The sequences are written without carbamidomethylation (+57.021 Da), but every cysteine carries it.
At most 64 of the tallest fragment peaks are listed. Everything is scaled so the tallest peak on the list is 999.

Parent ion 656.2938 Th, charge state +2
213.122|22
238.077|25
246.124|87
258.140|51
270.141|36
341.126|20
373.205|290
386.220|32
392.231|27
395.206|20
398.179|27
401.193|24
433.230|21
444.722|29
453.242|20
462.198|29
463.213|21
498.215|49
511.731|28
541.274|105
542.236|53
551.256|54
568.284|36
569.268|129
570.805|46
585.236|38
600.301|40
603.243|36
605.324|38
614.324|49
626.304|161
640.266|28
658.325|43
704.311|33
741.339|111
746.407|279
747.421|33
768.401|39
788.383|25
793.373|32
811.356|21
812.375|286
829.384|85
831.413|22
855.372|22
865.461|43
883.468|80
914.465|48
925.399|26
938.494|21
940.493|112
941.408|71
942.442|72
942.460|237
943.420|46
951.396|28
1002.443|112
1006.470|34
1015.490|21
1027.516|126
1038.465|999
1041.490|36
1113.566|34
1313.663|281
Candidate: SWPEADKYCR
Certainty: confident, 99%
Other contenders: nothing close
Modifications: only the fixed ones; Formula: C57H82N16O18S; Precursor error: +1.3 ppm; Share of listed intensity explained: 35%; Neutral mass: 1310.573 Da; Residues the ladder does not order: S1-W2, Y8-R10
Assignments: y3 498.22; y4 626.30; y5 741.34; y6 812.38; y7 941.41; y8 1038.47; y6-NH3^2+ 398.18; y7-H2O^2+ 462.20; a2 246.12

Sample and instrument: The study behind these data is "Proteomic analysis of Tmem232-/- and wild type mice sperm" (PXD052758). The biological source of the sample is Mus musculus. Sample details: material: sperm from caudal epididymis; time: 8 weeks old; multiplexed genotypes: Tmem232 knockout and wild type. The sample was digested using trypsin. Mass spectrometer: timsTOF Pro. Fragments with a clear isotope pattern were recalculated as singly charged ions.